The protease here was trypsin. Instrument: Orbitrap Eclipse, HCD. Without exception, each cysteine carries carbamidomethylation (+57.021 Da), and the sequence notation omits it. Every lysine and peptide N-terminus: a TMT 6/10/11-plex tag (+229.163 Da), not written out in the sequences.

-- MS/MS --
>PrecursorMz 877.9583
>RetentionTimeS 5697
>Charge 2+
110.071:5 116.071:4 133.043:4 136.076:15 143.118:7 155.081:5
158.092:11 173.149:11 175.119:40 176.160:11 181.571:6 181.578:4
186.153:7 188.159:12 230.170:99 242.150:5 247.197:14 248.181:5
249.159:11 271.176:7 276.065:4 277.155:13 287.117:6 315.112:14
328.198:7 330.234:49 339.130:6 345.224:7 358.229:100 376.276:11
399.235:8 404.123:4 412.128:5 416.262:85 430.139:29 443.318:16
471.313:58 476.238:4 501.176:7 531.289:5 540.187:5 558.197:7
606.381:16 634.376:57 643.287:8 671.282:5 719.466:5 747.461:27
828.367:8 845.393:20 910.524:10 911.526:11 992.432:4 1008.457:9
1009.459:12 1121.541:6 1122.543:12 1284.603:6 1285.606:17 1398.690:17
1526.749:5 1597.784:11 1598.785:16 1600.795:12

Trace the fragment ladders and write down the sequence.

The precursor, m/z 877.9583 with charge state 2+, has neutral mass 1753.902 Da.

Take water plus a proton (19.018) as the start and read the y series from the C-terminus:
y1 175.119: +156.101 = R
y3 345.224: +170.105 = a gap, perhaps A + V, or G + L/I
y4 416.262: +71.038 = A
y5 531.289: +115.027 = D
y? 845.393: +314.104 = a gap, not read here
y? 1008.457: +163.064 = Y
y? 1121.541: +113.084 = L/I
y? 1284.603: +163.062 = Y
How far from the last y ion to MH+? 470.31 = a gap, perhaps L/I + Q, after taking off the terminal +229.16

For the b series, read from the N-terminus and start from a proton (1.007):
b1 358.229: +357.222 = Q with the terminal +229.16
b2 471.313: +113.084 = L/I
b3 634.376: +163.063 = Y
b4 747.461: +113.085 = L/I
b5 910.524: +163.063 = Y

Partial sequence: QLYLY[314.104]DA[170.105]R. L = Leu or Ile.

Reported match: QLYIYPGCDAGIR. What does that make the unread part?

The gap of 314.104 is PGC(+57.02), calculated 314.105.
The gap of 170.105 is GI, calculated 170.106.
Its calculated mass is 1753.902 Da, and the precursor gives 1753.902.

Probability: 99%
Annotated peaks: 133.043 [immonium C(cam)], 136.076 [immonium Y], 155.081 [internal-PG], 158.092 [y1-NH3], 175.119 [y1], 230.170 [tag ion], 242.150 [internal-AGI], 249.159 [internal-LY-CO], 271.176 [y2-NH3], 276.065 [internal-CD], 277.155 [internal-LY], 315.112 [internal-PGC], 328.198 [y3-NH3], 330.234 [a1], 345.224 [y3], 358.229 [b1], 399.235 [y4-NH3], 404.123 [internal-GCDA], 416.262 [y4], 430.139 [internal-PGCD], 443.318 [a2], 471.313 [b2], 501.176 [internal-PGCDA], 531.289 [y5], 558.197 [internal-PGCDAG], 606.381 [a3], 634.376 [b3], 719.466 [a4], 747.461 [b4], 828.367 [y8-NH3], 845.393 [y8], 910.524 [b5], 911.526 [b5 iso1], 1008.457 [y9], 1121.541 [y10], 1284.603 [y11]